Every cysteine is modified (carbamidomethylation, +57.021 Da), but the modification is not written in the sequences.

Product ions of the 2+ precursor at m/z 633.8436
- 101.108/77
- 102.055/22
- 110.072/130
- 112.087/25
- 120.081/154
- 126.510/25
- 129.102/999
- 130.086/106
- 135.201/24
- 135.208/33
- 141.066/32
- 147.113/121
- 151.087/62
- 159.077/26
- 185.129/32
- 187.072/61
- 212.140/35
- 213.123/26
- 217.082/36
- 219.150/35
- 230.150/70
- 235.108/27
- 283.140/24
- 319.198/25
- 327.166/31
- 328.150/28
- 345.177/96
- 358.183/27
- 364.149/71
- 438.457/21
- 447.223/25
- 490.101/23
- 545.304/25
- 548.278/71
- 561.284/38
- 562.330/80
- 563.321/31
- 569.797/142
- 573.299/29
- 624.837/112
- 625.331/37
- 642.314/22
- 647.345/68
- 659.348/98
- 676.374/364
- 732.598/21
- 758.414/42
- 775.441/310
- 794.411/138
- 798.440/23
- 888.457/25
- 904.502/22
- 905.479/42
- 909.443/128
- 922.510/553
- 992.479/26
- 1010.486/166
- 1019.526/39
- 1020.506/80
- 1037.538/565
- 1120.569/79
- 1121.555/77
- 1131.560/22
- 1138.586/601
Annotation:
ion	m/z
y1	147.113
y3	319.198
y5	562.330
y6	676.374
y7	775.441
y8	922.510
y9	1037.538
y10	1138.586
y10++	569.797
b2	230.150
b3	345.177
b10	1120.569
y1-H2O	129.102
y1-NH3	130.086
y5-NH3	545.304
y6-NH3	659.348
y7-NH3	758.414
y8-H2O	904.502
y8-NH3	905.479
y9-H2O	1019.526
y9-NH3	1020.506
y10-NH3	1121.555
y10-NH3++	561.284
b2-H2O	212.140
b2-NH3	213.123
b3-H2O	327.166
b3-NH3	328.150
b5-H2O	573.299
a1	101.108
parent-H2O++	624.837
parent-NH3++	625.331
int(TD)	217.082
int(NSR)	358.183
int(TDF)	364.149
Imm-R-NH3	112.087
Imm-F	120.081
Top hit: KTDFVNSRTAK (99%)
PTMs: none; Formula: C54H91N17O18; Error: -0.1 ppm; Share of listed intensity explained: 80%; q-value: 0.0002; Protein: Plakophilin-2 (Pkp2, Q9CQ73); Position in protein: 778-788; Taxon: Mus musculus; Measured neutral mass: 1265.673 Da; Order taken from the database: S7-R8, T9-A10

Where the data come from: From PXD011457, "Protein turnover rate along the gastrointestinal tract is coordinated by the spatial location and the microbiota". Derived from Mus musculus. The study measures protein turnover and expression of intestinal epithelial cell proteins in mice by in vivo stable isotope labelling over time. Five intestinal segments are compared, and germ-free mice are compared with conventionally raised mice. Conditions of this sample: fraction: SAX fraction pH 11. Cleavage enzyme: trypsin. Fragmentation = HCD.